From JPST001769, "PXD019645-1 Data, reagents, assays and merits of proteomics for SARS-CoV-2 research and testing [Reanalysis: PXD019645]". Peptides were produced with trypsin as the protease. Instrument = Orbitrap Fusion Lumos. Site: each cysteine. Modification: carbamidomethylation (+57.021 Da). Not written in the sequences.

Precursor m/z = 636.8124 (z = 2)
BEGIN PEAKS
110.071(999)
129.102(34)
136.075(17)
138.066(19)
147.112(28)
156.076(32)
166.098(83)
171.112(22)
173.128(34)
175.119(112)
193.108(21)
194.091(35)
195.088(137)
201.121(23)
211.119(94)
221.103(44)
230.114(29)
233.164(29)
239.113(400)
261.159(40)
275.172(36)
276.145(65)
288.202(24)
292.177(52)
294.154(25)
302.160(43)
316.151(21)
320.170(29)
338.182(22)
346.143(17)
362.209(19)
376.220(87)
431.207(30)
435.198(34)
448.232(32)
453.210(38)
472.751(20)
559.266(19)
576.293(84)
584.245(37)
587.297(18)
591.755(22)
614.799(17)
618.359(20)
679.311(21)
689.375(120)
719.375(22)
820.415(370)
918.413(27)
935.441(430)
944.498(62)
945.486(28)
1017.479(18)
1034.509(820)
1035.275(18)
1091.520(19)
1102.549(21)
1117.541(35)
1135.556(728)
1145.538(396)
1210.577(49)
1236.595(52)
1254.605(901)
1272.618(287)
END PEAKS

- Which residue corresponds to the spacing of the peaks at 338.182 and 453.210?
  The step is 115.028; aspartate (D) has residue mass 115.027 and matches it.

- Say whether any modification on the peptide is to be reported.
  No modifications to list.

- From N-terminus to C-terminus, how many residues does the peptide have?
  The peptide has 10 residues.

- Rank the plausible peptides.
  HTVDMLQCLR (0.99)

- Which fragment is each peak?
  imm. H 110.071
y_8 1034.509
y_9 1135.556
y_7 935.441
b_2 239.113
y_6 820.415
parent 1272.618
y_5 689.375
y_1 175.119
a_2 211.119
y_4 576.293
b_2-H2O 221.103
b_4 453.210
b_5 584.245
y_9-H2O 1117.541
b_4-H2O 435.198
internal TV-CO 173.128
y_3 448.232
y_3-NH3 431.207
b_3-H2O 320.170
y_7-NH3 918.413
y_2 288.202
internal TV 201.121
b_3 338.182
internal TVD 316.151
y_4-NH3 559.266
y_8-NH3 1017.479
internal VDM 346.143

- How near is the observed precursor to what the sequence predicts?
  Computed m/z 636.8130, giving -1.0 ppm error.

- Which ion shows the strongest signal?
  Assignment for m/z 110.071: imm. H, i.e. the immonium ion of histidine.

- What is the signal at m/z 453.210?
  The signal at m/z 453.210 is annotated b_4: the first 4 residues (HTVD), charge 1+.